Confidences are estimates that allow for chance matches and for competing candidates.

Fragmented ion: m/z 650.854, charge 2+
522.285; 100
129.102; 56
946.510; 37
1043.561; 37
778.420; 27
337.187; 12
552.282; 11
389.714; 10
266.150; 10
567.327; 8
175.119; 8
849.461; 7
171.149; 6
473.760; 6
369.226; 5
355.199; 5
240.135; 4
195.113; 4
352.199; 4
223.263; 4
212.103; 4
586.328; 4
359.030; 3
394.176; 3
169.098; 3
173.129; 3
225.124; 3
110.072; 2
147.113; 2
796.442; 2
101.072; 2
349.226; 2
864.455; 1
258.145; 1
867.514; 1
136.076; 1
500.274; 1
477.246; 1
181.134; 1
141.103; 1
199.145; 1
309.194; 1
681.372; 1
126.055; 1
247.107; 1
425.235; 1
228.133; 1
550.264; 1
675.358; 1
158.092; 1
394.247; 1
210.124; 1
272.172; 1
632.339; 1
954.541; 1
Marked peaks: 141.10 internal PA-CO, 158.09 y1-NH3, 169.10 internal PA, 175.12 y1, 195.11 internal PP, 212.10 internal PN, 240.14 b2-H2O, 258.15 b2, 266.15 internal PPA, 272.17 y2, 337.19 b3-H2O, 352.20 y3-NH3, 355.20 b3, 369.23 y3, 389.71 y7(2+), 394.25 internal KPPA, 425.24 y8(2+), 473.76 y9(2+), 477.25 internal PPAPN, 522.29 y10(2+), 567.33 y5, 586.33 y11(2+), 681.37 y6, 778.42 y7, 849.46 y8, 946.51 y9, 1043.56 y10
Candidate sequences:
1) (ac)-SKPPAPNPTPPR [secure, 99%]
Modified residues: acetylation on the N-terminus
From protein: Dual specificity mitogen-activated protein kinase kinase 3 (MAP2K3, P46734)
Residues: 31-42
Taxon: Homo sapiens
Precursor neutral mass: 1299.693 Da
Residues the ladder does not order: P8-T9

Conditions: The sample was prepared from Homo sapiens. Sample details: material: liver tissue; method: LC-MS/MS, Q Exactive HF. Precursor fragmentation: HCD.